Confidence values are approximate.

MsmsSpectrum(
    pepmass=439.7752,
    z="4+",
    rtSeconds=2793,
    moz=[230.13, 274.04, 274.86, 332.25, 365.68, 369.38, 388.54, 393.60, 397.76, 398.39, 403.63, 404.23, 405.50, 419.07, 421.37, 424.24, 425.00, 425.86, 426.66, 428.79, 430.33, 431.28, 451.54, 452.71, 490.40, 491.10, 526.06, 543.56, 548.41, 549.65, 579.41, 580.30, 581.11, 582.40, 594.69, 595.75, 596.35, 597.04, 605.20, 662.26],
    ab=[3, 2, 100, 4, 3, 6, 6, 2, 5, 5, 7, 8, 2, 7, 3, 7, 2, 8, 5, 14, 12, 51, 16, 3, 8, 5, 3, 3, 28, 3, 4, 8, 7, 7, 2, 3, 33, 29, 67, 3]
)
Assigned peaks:
451.54,y1
274.86,y2++ or b2++
548.41,y2 or b2
605.20,y5++ or b5++
452.71,y1 iso1
Best match: (tmtpro)-ENK(tmtpro)DLPK(tmtpro) (confidence 0.95)
Calculated monoisotopic mass: 1755.0712 Da
Intensity explained: 44%
Backbone bonds with an ion: 1 of 6
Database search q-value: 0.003
Observed mass: 1755.072 Da
Residues whose order the peaks leave open: E1-P6

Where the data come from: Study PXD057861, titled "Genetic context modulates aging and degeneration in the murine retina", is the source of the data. Taxon: Mus musculus. Enzyme used for proteolysis: trypsin. Which instrument and fragmentation? Orbitrap Eclipse and CID. Fragments were measured at unit resolution, so match them within 0.5 m/z.